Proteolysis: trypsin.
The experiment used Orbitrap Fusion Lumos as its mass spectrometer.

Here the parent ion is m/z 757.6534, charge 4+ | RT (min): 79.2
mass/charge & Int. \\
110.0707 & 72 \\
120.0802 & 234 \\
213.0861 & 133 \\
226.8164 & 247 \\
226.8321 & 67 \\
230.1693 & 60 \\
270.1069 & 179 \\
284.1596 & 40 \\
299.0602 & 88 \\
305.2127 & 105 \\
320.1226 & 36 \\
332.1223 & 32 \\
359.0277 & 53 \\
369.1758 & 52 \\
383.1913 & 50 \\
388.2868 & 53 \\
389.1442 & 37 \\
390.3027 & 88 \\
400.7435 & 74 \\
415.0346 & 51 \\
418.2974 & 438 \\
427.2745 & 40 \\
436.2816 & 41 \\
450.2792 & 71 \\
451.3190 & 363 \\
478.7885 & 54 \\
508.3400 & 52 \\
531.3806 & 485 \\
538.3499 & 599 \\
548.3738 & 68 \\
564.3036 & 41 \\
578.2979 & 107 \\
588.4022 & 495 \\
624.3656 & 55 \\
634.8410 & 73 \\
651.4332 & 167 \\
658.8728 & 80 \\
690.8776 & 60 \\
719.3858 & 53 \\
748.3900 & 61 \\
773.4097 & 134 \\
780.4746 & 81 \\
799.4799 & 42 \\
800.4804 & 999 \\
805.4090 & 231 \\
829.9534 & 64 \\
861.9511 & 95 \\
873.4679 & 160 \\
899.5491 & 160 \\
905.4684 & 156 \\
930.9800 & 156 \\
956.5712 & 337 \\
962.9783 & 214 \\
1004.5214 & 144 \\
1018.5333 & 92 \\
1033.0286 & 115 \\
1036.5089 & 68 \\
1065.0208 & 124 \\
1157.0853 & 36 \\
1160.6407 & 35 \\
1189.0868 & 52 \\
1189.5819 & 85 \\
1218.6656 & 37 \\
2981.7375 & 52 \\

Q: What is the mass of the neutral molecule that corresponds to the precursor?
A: Result 3026.584 Da; calc: (m/z − 1.00728) × 4.

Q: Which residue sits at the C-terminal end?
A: Lysine, i.e. K.

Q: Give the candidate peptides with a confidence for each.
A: (+304.21)-LLGPDVGFDSINDRPM(+15.99)AEELSK(+304.21) [secure, 99%]

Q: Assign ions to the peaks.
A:
451.32 y1
538.35 y2
651.43 y3
780.47 y4
564.30 y7++
690.88 y9++
748.39 y10++
805.41 y11++
861.95 y12++
905.47 y13++
962.98 y14++
1036.51 y15++
1065.02 y16++
418.30 b1
531.38 b2
588.40 b3
800.48 b5
899.55 b6
956.57 b7
1218.67 b9
1189.09 b19++
1160.64 y8-CH4SO
658.87 y9-CH4SO++
773.41 y11-CH4SO++
829.95 y12-CH4SO++
873.47 y13-CH4SO++
930.98 y14-CH4SO++
1004.52 y15-CH4SO++
1033.03 y16-CH4SO++
390.30 a1
213.09 internal-PD
270.11 internal-GPD
320.12 internal-GFD
369.18 internal-GPDV
383.19 internal-LGPD
120.08 F immonium
305.21 tag ion
1189.58 b19++ M+1

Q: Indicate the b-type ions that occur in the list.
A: b1, b2, b3, b5, b6, b7, b9 and b19.

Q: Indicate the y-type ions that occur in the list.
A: y1, y2, y3, y4, y7, y9, y10, y11, y12, y13, y14, y15 and y16.